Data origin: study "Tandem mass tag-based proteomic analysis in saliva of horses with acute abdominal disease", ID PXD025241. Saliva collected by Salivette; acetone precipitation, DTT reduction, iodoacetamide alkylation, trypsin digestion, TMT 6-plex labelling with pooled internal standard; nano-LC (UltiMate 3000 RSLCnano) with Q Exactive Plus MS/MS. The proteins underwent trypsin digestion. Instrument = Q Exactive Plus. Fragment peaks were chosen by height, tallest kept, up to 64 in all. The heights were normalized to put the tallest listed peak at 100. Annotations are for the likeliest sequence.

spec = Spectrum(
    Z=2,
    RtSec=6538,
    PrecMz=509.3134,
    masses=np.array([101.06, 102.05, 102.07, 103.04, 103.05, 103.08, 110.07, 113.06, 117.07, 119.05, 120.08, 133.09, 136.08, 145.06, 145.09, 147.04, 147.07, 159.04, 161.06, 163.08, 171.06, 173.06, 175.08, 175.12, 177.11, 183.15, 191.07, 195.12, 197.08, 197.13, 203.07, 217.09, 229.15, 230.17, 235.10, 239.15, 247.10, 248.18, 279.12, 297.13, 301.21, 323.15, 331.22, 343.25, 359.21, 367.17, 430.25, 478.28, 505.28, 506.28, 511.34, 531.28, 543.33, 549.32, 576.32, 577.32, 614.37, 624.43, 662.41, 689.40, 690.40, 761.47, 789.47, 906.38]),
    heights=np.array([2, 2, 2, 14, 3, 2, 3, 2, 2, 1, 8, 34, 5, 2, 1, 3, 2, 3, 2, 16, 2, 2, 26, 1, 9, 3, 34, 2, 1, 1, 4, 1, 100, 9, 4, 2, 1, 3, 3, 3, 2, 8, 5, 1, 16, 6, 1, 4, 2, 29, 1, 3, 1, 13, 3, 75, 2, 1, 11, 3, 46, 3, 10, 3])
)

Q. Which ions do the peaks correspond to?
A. immonium E 102.05; immonium F 120.08; internal-VP 197.13; y2 229.15; tag ion 230.17; a1 331.22; b1 359.21; a2 478.28; b2 506.28; a3 549.32; b3 577.32; a4 662.41; b4 690.40; b5 789.47

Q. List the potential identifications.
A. {"[+229.1629]-EFAIVPL": "strong"}

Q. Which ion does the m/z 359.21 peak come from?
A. m/z 359.21 is b1: the first residue (E), charge 1+.

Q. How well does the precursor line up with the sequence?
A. m/z calculated: 509.3127. Resulting error: +1.3 ppm.